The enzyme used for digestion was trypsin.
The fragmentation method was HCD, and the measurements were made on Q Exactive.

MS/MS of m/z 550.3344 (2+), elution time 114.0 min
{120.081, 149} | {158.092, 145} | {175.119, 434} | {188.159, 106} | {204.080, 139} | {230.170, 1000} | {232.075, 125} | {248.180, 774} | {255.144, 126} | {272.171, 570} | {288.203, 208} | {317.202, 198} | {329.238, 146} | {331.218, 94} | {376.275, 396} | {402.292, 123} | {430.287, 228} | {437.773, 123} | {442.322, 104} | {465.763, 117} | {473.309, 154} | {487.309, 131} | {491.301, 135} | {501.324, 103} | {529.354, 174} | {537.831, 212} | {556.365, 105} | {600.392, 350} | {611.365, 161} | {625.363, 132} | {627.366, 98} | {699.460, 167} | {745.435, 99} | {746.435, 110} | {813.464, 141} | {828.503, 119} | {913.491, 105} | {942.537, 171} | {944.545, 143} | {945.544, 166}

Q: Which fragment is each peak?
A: 175.119 (y1 +R) | 272.171 (y2 +P) | 317.202 (b1 +(tmt)-S) | 430.287 (b2 +I) | 529.354 (b3 +V) | 600.392 (b4 +A) | 699.460 (b5 +V) | 828.503 (b6 +E) | 158.092 (y1-NH3) | 255.144 (y2-NH3) | 402.292 (a2) | 230.170 (tag ion)

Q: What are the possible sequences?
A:
1) (tmt)-SIVAVEPR (probable, 90%)

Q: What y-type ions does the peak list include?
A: y1 and y2.

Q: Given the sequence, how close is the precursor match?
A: Computed m/z 550.3373, giving -5.2 ppm error.

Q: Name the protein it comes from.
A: Zinc finger MYM-type protein 4 (ZMYM4, Q5VZL5), residues 1181 to 1188.